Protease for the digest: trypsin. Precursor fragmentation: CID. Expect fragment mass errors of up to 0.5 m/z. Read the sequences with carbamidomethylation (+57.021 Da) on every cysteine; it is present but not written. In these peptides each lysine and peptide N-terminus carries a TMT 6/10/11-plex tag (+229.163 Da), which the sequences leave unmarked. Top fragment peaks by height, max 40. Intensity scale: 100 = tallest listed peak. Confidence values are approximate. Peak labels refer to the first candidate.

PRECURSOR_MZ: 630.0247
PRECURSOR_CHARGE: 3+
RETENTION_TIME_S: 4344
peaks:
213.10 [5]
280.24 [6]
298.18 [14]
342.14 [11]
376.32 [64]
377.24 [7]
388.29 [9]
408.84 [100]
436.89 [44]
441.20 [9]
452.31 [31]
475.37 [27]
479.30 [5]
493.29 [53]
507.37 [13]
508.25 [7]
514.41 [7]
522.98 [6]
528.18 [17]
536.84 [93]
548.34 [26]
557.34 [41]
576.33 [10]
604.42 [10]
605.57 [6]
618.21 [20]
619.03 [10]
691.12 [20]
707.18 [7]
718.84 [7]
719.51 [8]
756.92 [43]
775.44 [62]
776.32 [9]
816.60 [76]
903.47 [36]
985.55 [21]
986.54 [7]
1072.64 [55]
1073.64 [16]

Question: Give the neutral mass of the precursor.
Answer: Taking the proton mass 1.00728 off the m/z and then multiplying by 3 gives 1887.052 Da.

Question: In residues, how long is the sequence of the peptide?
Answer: The peptide is 13 residues long.

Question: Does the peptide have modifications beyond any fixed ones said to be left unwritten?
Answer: No reportable modification.

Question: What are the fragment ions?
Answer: y1 = 376.32; y2 = 475.37; y3 = 604.42; y4 = 719.51; y5 = 816.60; y5++ = 408.84; y6 = 903.47; y6++ = 452.31; y8++ = 557.34; b3 = 548.34; b5 = 775.44; b5++ = 388.29; b6++ = 436.89; b7 = 985.55; b7++ = 493.29; b8 = 1072.64; b8++ = 536.84; b12++ = 756.92; y11-H2O++ = 718.84; b9-H2O++ = 576.33; y1 M+1 = 377.24; b5 M+1 = 776.32; b7 M+1 = 986.54; b8 M+1 = 1073.64

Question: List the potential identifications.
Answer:
- GFNLNPLSPDEVK [confident]

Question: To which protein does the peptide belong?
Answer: p53 and DNA damage-regulated protein 1 (Pdrg1, P59048, Mus musculus), residues 113 to 125.

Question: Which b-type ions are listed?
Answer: b3, b5, b6, b7, b8 and b12.

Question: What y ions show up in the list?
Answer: y1, y2, y3, y4, y5, y6 and y8.